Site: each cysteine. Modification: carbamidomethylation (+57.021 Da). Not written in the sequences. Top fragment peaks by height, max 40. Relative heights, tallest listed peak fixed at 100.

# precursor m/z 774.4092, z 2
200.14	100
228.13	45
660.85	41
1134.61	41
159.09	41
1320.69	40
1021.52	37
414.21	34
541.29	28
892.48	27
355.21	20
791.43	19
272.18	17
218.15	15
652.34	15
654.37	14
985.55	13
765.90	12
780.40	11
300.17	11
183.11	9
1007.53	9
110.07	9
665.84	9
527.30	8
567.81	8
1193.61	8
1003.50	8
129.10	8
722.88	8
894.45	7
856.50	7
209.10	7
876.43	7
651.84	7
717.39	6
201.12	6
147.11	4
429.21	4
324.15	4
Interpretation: NIWLETHIWHAK (prob. 0.99)
Monoisotopic mass: 1546.8045 Da; Share of listed intensity explained: 93%; Protein match: Ribonucleases P/MRP protein subunit POP1 (POP1, Q99575)
Assigned peaks:
* 110.07 = imm H
* 129.10 = y1-H2O
* 147.11 = y1
* 159.09 = imm W
* 200.14 = a2
* 201.12 = y2-NH3
* 209.10 = int. HA
* 218.15 = y2
* 228.13 = b2
* 272.18 = int. IW-CO
* 300.17 = int. IW
* 324.15 = int. WH
* 355.21 = y3
* 414.21 = b3
* 429.21 = int. WLE
* 527.30 = b4
* 541.29 = y4
* 567.81 = y9++
* 651.84 = y10-H2O++
* 652.34 = y10-NH3++
* 654.37 = y5
* 660.85 = y10++
* 665.84 = b10++
* 717.39 = y11++
* 765.90 = parent-NH3++
* 791.43 = y6
* 876.43 = b7-H2O
* 892.48 = y7
* 894.45 = b7
* 1003.50 = y8-H2O
* 1007.53 = b8
* 1021.52 = y8
* 1134.61 = y9
* 1193.61 = b9
* 1320.69 = y10

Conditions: This one is from Homo sapiens. The enzyme used for digestion was trypsin. The fragmentation method was HCD.